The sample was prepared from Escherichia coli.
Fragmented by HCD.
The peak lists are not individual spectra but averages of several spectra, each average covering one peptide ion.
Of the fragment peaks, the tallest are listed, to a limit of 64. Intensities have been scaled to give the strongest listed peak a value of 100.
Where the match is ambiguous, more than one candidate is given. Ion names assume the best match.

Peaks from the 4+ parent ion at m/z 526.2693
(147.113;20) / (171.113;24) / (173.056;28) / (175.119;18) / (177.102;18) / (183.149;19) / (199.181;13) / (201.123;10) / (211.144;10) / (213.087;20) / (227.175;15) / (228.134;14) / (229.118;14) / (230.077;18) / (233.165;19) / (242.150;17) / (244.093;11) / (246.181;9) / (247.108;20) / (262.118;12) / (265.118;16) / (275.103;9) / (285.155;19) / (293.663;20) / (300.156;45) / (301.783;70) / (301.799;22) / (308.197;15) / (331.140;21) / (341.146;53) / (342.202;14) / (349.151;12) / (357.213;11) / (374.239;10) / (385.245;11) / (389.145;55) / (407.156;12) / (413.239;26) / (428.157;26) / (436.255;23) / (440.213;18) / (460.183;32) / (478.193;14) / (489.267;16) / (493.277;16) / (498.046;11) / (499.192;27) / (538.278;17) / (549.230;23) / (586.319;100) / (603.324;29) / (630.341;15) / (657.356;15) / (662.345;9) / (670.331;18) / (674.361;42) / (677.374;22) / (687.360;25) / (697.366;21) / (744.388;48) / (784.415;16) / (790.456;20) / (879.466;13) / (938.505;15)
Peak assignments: 147.113 is y1; 246.181 is y2; 374.239 is y3; 489.267 is y4; 586.319 is y5; 293.663 is y5²⁺; 657.356 is y6; 744.388 is y7; 407.156 is b3; 478.193 is b4; 549.230 is b5; 357.213 is y3-NH3; 275.103 is b2-H2O; 389.145 is b3-H2O; 460.183 is b4-H2O; 265.118 is a2; 262.118 is int(GFG); 308.197 is int(PPL); 341.146 is int(PDQ); 349.151 is int(YNA); 436.255 is int(PPLQ); 440.213 is int(PDQV); 493.277 is int(PPLQG)
Assignment: EYNAAPPLQGFGISAPDQVK
Confidence: very strong, 99%
Other contenders: none in contention
PTMs: none
Calculated mass: 2101.0480 Da
Matched intensity: 40%
Cleavages seen: 10 of 19
Protein: Tryptophan synthase alpha chain (trpA, P0A877)
Species: Escherichia coli
Stretches of unproven order: E1-N3, P6-I13